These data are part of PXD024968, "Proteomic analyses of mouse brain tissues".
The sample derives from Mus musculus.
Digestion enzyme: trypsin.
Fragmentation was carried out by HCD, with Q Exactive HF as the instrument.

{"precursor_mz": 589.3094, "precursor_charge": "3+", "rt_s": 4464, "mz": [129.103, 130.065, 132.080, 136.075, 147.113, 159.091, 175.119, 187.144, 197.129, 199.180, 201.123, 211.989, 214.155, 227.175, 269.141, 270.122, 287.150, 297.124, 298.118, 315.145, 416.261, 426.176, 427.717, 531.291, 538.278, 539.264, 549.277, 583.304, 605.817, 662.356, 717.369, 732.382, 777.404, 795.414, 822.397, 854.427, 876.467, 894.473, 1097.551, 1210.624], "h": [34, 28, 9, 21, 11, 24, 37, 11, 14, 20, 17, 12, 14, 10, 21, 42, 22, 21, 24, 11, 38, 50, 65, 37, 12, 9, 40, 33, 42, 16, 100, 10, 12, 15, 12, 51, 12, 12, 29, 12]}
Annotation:
175.119,y1 +R
416.261,y3 +LQ
531.291,y4 +D
717.369,y5 +W
854.427,y6 +H
427.717,y6(2+)
1097.551,y9 +GSV
549.277,y9(2+)
1210.624,y10 +L
605.817,y10(2+)
662.356,y11(2+) +L
315.145,b2 +QW
732.382,b12(2+)
298.118,b2-NH3
426.176,b3-NH3
538.278,b4-H2O
539.264,b4-NH3
795.414,b7-H2O
894.473,b8-H2O
287.150,a2
583.304,prec-H2O(3+)
199.180,int(LL-CO)
227.175,int(LL)
159.091,W immonium
Sequences that fit:
  QWQLLGSVHWDLQR, confident
Chemical formula: C81H120N24O21
Calculated mass: 1764.9060 Da
Precursor mass error: +0.2 ppm
Bond coverage: 10 of 13
Source protein: Pre-B-cell leukemia transcription factor-interacting protein 1 (Pbxip1, Q3TVI8)
Position in protein: 401-414
Organism: Mus musculus